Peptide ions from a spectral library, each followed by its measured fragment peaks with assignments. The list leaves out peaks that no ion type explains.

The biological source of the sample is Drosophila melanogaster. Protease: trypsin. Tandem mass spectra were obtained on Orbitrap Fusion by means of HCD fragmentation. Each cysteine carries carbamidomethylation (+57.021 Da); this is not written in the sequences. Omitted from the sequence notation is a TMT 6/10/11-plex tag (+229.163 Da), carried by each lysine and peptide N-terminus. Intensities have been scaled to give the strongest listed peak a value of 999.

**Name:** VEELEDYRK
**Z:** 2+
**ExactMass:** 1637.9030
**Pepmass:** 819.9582
mass/charge;rel. int.;Annotation
136.08;48;Imm-Y
230.17;753;whole tag
301.24;194;a(1)
329.24;220;b(1)
376.28;362;y(1)
430.29;51;a(2)
458.28;188;b(2)
526.80;47;y(6)(2+)
559.33;85;a(3)
587.32;208;b(3)
591.32;44;y(7)(2+)
632.32;44;b(8)(2+)
672.41;35;a(4)
678.41;225;y(3)-NH3
695.44;999;y(3)
700.41;127;b(4)
793.44;64;y(4)-NH3
801.45;35;a(5)
810.47;96;y(4)
810.95;90;parent-H2O(2+)
811.44;522;parent-NH3(2+)
829.45;128;b(5)
922.48;35;y(5)-NH3
926.47;30;b(6)-H2O
939.51;38;y(5)
944.48;672;b(6)
1035.56;33;y(6)-NH3
1052.59;101;y(6)
1107.54;46;b(7)
1164.61;37;y(7)-NH3
1181.63;98;y(7)
1263.64;53;b(8)
1293.66;68;y(8)-NH3
1310.67;200;y(8)
P(correct): 99%

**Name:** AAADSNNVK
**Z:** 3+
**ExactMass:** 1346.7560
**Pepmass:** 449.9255
mass/charge;rel. int.;Annotation
184.07;34;internal-SN-H2O
202.08;33;internal-SN
229.09;16;internal-NN
230.17;301;whole tag
273.21;46;a(1)
301.21;152;b(1)
344.25;59;a(2)
359.25;27;y(1)-NH3
372.24;354;b(2)
376.27;999;y(1)
415.29;61;a(3)
443.28;363;b(3)
475.34;187;y(2)
558.31;601;b(4)
572.36;71;y(3)-NH3
589.39;79;y(3)
617.34;28;a(5)
627.33;77;b(5)-H2O
645.34;142;b(5)
686.40;19;y(4)-NH3
731.39;53;a(6)
741.37;30;b(6)-H2O
759.38;169;b(6)
845.43;22;a(7)
856.40;61;b(7)-NH3
873.42;61;b(7)
P(correct): 99%